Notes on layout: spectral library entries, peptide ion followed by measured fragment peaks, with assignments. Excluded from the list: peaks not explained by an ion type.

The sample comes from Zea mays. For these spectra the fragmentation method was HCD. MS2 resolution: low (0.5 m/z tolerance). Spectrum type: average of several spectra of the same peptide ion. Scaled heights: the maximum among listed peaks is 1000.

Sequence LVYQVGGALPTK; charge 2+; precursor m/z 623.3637
213.19 ... 422 b2, 345.26 ... 1000 y3, 458.35 ... 163 y4, 517.46 ... 42 y10^2, 586.45 ... 122 y6
643.47 ... 971 y7, 644.43 ... 216 y7 isotope, 725.56 ... 17 y8-NH3, 853.58 ... 252 y9-NH3, 870.56 ... 238 y9
1033.66 ... 589 y10, 1034.67 ... 223 y10 isotope, 1132.69 ... 53 y11
Chance of being right: 99%

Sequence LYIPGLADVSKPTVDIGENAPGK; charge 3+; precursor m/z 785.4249
136.07 ... 637 immonium Y, 147.15 ... 108 y1, 204.18 ... 98 y2, 249.24 ... 1000 a2, 277.24 ... 873 b2
283.23 ... 98 y3-H2O, 301.28 ... 665 y3, 372.30 ... 128 y4, 486.42 ... 111 y5, 599.48 ... 118 y12^2
656.02 ... 309 y20^3, 672.47 ... 216 y7, 768.54 ... 262 y8-NH3, 769.53 ... 89 y8-NH3 isotope, 776.74 ... 140 b15-H2O^2
849.72 ... 128 y17^2, 900.51 ... 168 y9, 905.91 ... 133 y18^2, 934.43 ... 664 y19^2, 983.31 ... 925 y20^2
1029.66 ... 88 b10, 1030.62 ... 89 y21-H2O^2, 1039.81 ... 113 y21^2, 1180.65 ... 125 y12-NH3, 1197.69 ... 544 y12
1198.67 ... 293 y12 isotope, 1412.82 ... 135 y14, 1664.96 ... 92 b16-H2O
Chance of being right: 99%

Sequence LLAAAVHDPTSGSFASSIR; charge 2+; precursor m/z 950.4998
175.15 ... 66 y1, 199.26 ... 55 a2, 227.19 ... 63 b2, 298.22 ... 77 b3, 341.31 ... 36 a4
369.36 ... 69 b4, 423.38 ... 63 b5-NH3, 440.38 ... 154 b5, 511.55 ... 42 a6, 539.38 ... 97 b6
648.54 ... 37 a7, 676.53 ... 110 b7, 677.62 ... 36 b7 isotope, 681.52 ... 97 y13^2, 731.08 ... 68 y14^2
766.63 ... 29 y15^2, 767.59 ... 39 y7, 791.55 ... 174 b8, 792.55 ... 53 b8 isotope, 801.89 ... 72 y16^2
824.61 ... 47 y8, 837.61 ... 66 y17^2, 911.54 ... 33 y9, 941.77 ... 53 precursor-H2O^2, 1012.63 ... 48 y10
1091.63 ... 48 y11-H2O, 1109.62 ... 1000 y11, 1110.63 ... 293 y11 isotope, 1207.60 ... 35 y12-NH3, 1224.69 ... 239 y12
1225.67 ... 82 y12 isotope, 1361.77 ... 283 y13, 1362.85 ... 130 y13 isotope, 1460.75 ... 55 y14, 1461.62 ... 41 y14 isotope
1531.92 ... 45 y15, 1602.89 ... 30 y16
Chance of being right: 99%